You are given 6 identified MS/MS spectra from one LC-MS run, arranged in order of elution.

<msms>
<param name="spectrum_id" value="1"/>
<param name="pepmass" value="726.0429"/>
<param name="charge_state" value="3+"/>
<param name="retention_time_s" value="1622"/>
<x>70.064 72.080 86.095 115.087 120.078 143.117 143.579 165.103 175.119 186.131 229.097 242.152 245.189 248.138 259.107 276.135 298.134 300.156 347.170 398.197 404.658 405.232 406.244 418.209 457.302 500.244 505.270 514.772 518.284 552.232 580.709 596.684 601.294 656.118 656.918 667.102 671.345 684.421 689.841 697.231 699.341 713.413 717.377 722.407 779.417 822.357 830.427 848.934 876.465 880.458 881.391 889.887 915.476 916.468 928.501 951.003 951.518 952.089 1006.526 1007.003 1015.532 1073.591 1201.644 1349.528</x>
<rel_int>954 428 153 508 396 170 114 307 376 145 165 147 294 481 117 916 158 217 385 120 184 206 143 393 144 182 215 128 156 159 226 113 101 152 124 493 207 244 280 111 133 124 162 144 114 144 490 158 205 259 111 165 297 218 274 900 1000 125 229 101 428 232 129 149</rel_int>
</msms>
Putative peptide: FQAAVSEELQELSNDVLRK - strong
Mass error: -4.7 ppm
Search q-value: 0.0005
Protein's organism: Equus caballus
Annotated peaks: b2 276.135, y17^2 951.003, y14^2 830.427, a2 248.138, b18^2 1015.532, V immonium 72.080, F immonium 120.078, b4 418.209, b3 347.170, y16^2 915.476, y9 1073.591, b18-18^2 1006.526, b5-17 500.244, L/I immonium 86.095, y12^2 722.407, y10 1201.644, b2-17 259.107, b18-17^2 1007.003

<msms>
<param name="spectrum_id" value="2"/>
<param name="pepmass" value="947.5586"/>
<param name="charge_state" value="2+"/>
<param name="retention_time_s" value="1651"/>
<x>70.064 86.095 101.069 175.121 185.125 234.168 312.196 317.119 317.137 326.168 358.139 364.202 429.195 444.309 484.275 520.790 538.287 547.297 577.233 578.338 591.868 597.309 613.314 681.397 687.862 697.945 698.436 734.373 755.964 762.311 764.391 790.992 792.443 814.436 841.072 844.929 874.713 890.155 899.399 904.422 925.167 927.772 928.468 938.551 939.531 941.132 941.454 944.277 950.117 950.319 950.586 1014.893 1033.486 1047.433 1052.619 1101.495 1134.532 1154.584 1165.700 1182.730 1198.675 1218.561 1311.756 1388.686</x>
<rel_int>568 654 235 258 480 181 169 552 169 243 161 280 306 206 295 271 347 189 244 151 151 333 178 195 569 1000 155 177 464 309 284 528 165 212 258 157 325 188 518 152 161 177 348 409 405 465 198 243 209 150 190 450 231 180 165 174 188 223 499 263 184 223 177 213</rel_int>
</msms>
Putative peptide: ALEADLVLLTVSGPALRR - strong
Mass error: -1.1 ppm
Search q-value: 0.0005
Protein's organism: Equus caballus
Annotated peaks: y13^2 697.945, L/I immonium 86.095, P immonium 70.064, y15^2 790.992, y11-17 1165.700, b2 185.125, b9 938.551, y9-17 939.531, internal LEAD 429.195, y11 1182.730, y1 175.121, y3 444.309, b6 613.314, y10-17 1052.619, y11^2 591.868

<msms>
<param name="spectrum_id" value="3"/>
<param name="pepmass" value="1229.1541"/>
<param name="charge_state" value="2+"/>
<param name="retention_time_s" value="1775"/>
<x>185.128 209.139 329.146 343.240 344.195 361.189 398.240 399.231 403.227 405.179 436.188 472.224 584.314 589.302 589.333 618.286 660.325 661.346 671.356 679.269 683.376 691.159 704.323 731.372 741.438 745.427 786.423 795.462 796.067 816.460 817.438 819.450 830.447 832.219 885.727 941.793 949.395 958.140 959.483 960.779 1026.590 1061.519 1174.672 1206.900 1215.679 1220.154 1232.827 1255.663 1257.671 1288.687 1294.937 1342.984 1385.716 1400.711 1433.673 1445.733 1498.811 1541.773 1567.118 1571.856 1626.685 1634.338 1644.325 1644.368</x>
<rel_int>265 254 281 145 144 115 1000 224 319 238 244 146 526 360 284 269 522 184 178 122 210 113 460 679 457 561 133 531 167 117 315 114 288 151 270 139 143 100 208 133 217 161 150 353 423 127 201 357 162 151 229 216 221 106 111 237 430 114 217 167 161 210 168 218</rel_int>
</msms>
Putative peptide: IAAFADAAVEPIDFPIAPAYAVPK - very strong
Mass error: -2.2 ppm
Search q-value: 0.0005
Annotated peaks: b8 731.372, y7 745.427, b7 660.325, y14 1498.811, b6 589.302, b4 403.227, b9 830.447, internal ADAA 329.146, b2 185.128, internal AFAD 405.179, y10 1026.590, internal PIDFPI 683.376, b10 959.483, y12 1288.687, y3 343.240, parent-18^2 1220.154, y8 816.460, internal AAFA 361.189

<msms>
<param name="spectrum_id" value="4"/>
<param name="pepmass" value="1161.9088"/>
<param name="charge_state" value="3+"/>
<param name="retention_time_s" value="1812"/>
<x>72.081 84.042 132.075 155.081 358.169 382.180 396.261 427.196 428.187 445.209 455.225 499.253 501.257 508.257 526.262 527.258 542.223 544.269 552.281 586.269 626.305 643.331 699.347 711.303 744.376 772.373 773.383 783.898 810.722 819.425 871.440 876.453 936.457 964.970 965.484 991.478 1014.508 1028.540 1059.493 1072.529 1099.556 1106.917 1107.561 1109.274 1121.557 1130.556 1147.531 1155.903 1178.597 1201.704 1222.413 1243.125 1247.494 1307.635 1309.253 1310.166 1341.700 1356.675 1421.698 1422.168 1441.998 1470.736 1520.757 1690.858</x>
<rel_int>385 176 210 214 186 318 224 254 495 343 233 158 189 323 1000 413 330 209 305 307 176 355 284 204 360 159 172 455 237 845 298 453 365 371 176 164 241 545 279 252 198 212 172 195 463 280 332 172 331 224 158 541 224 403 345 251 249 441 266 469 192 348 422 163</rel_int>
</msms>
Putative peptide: AANTSVVEVEEIVDVGSFAPEDIHVPNIYVDR - strong
Mass error: -4.6 ppm
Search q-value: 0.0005
Protein's organism: Equus caballus
Annotated peaks: b6-18 526.262, y14^2 819.425, y20^2 1121.557, y13^2 783.898, y7 876.453, y24^2 1356.675, V immonium 72.081, y17^2 964.970, y16^2 936.457, b7 643.331, y26^2 1470.736, b5 445.209, y4 552.281, b9 871.440, b5-18 427.196, b13 1341.700, y18^2 1014.508, b6 544.269, b4 358.169, b7-17 626.305, parent-18^3 1155.903, b8 772.373

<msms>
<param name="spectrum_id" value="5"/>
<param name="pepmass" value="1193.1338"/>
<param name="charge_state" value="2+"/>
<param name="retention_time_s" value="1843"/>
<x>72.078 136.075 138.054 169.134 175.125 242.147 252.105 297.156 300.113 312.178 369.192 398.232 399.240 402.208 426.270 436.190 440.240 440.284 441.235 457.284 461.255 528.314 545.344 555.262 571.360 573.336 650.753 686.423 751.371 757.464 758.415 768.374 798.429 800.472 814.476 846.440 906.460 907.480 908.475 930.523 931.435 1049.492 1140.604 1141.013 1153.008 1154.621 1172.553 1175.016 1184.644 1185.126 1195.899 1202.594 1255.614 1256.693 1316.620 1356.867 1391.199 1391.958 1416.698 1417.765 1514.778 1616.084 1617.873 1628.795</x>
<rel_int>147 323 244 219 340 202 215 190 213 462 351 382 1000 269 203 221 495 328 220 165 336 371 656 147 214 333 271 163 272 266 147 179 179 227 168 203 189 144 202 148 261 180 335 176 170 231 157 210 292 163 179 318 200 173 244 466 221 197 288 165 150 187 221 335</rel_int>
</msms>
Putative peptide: FGLALAIAGGVVNSALYNVDAGHR - very strong
Mass error: -2.9 ppm
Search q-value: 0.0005
Protein's organism: Equus caballus
Annotated peaks: a6 545.344, y4 440.240, y2 312.178, y3 369.192, y16 1628.795, b6 573.336, Y immonium 136.075, y11 1202.594, parent-17^2 1184.644, b8 757.464, y8 931.435, y12 1316.620, b17 1617.873, y7 768.374, b9 814.476, b7 686.423, y14 1514.778, V immonium 72.078, y5 555.262

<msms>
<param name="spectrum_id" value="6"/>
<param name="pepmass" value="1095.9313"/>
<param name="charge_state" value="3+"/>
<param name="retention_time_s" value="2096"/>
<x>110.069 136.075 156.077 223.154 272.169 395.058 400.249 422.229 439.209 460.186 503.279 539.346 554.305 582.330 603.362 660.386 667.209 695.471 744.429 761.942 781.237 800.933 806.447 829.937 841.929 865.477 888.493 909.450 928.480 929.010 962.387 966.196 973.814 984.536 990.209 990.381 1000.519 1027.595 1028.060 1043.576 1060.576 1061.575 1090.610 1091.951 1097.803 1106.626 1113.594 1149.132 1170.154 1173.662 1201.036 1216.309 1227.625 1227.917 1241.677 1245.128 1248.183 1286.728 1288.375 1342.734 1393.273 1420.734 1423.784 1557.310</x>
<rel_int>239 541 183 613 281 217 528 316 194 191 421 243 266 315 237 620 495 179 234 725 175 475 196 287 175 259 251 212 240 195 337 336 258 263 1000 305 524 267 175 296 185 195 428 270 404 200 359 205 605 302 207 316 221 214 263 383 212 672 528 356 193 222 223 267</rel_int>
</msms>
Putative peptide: FGLPSPDHVLGLPVGNYVHLLATIDGVMVVR - strong
Mass error: -0.7 ppm
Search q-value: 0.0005
Protein's organism: Equus caballus
Annotated peaks: y28^3 990.209, y14^2 761.942, y12 1286.728, y6 660.386, Y immonium 136.075, b19^2 1000.519, b16^2 800.933, b21^2 1113.594, y11 1173.662, y8 888.493, H immonium 110.069, y5 603.362, y13 1423.784, b22^2 1149.132, y17^2 929.010, y10+i 1061.575, y10 1060.576

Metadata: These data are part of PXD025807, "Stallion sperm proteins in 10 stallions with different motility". Organism of origin: Equus caballus. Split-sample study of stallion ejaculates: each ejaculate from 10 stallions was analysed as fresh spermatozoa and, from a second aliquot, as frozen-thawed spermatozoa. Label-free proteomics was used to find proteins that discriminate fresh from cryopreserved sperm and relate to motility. The sample: material: spermatozoa; method: reversed-phase UHPLC, positive ESI, Q-TOF, auto MS/MS, label-free. The proteins had been digested by trypsin. Note that fragmentation was by CID.